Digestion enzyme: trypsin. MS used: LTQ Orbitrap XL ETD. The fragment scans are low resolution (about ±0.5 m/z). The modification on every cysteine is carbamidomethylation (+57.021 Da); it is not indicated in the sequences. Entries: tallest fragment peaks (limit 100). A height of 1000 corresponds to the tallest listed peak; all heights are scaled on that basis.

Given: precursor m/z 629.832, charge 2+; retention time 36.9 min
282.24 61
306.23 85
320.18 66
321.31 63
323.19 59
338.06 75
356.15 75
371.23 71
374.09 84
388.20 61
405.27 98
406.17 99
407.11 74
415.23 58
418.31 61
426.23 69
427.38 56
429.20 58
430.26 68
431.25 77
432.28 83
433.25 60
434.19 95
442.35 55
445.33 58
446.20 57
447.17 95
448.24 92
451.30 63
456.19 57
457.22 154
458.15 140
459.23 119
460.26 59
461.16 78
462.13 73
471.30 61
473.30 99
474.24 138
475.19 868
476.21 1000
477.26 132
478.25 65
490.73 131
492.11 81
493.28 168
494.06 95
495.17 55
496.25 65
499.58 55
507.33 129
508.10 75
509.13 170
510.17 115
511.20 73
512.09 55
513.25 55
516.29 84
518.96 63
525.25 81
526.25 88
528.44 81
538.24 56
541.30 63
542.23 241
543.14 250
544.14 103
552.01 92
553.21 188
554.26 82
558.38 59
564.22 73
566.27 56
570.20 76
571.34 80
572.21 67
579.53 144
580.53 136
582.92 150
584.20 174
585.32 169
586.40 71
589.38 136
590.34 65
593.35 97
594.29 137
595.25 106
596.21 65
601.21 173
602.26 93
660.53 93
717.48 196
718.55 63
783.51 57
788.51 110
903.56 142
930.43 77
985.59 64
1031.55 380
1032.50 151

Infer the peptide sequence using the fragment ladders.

Converting the precursor at m/z 629.832 (2+) to neutral mass gives 1257.649 Da.

Reading from the C-terminal end, the y series starts at water plus a proton (19.018):
y2 306.23: +287.21 = tentatively M + R, or T + W, order unknown
y3 405.27: +99.04 = V
y4 476.21: +70.94 = A
y5 589.38: +113.17 = L/I
y6 660.53: +71.15 = A
y7 717.48: +56.95 = G
y8 788.51: +71.03 = A
y9 903.56: +115.05 = D
y10 1031.55: +127.99 = K/Q
Last y ion to MH+: 227.11 = tentatively A + R, or K/Q + V, or L/I + N, order unknown

b ladder (N-terminus first), start = proton (1.007):
b 356.15: +355.14 = a gap that this step does not resolve
b 471.30: +115.15 = D
b 542.23: +70.93 = A
b 783.51: +241.28 = tentatively K/Q + L/I, order unknown

That gives <227.11>(K/Q)DAGALAV<287.21>; these steps do not settle the rest. Any L could be I.

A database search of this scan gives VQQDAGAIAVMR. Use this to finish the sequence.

227.11 Da is VQ, whose residues add up to 227.127.
287.21 Da is MR, whose residues add up to 287.142.
Its calculated mass is 1257.650 Da, and the precursor gives 1257.649.

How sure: very high, 99%
Fragment annotation: 306.23 y2; 405.27 y3; 476.21 y4; 589.38 y5; 660.53 y6; 717.48 y7; 788.51 y8; 903.56 y9; 1031.55 y10; 516.29 y10++; 356.15 b3; 471.30 b4; 542.23 b5; 783.51 b8; 388.20 y3-NH3; 525.25 b5-NH3; 477.26 y4 iso1; 590.34 y5 iso1; 718.55 y7 iso1; 1032.50 y10 iso1